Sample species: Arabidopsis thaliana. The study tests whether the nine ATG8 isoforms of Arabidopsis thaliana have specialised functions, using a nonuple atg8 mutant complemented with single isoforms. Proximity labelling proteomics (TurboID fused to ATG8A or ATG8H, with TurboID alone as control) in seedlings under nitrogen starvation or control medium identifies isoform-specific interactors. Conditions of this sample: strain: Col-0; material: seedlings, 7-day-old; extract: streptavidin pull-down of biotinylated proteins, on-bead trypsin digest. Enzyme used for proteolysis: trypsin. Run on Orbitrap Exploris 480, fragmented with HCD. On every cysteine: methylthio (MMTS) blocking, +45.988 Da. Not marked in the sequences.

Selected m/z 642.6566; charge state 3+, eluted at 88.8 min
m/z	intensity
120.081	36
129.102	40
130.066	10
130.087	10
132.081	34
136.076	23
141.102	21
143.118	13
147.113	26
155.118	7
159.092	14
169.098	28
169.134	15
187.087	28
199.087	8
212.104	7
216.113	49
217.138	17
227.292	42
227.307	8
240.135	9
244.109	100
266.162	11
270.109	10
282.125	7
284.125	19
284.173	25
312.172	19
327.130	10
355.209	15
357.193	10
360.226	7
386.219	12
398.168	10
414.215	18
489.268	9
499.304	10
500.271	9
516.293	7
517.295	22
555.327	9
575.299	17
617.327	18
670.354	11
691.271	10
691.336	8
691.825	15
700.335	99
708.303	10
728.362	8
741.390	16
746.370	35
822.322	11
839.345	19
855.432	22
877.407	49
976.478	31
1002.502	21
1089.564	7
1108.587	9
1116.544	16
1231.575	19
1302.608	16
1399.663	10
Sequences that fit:
1. GWLGLPADNFNADSIAHK (near certain)
Formula: C87H128N24O26 | Error: +2.5 ppm | Share of listed intensity explained: 56% | Bonds covered: 15 of 17 | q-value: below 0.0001 | Observed mass: 1924.948 Da | Stretches of unproven order: G1-W2, S14-I15
Explained peaks:
120.081  immonium F
129.102  y1-H2O+
130.087  y1-NH3+
141.102  int. PA-CO
147.113  y1+
159.092  immonium W
169.098  int. PA
216.113  a2+
244.109  b2+
266.162  y2-H2O+
284.125  int. PAD
284.173  y2+
355.209  y3+
357.193  b3+
386.219  a4+
398.168  int. PADN
414.215  b4+
555.327  y5+
670.354  y6+
691.336  y13-H2O++
691.825  y13-NH3++
700.335  y13++
741.390  y7+
855.432  y8+
1002.502  y9+
1116.544  y10+
1231.575  y11+
1302.608  y12+
1399.663  y13+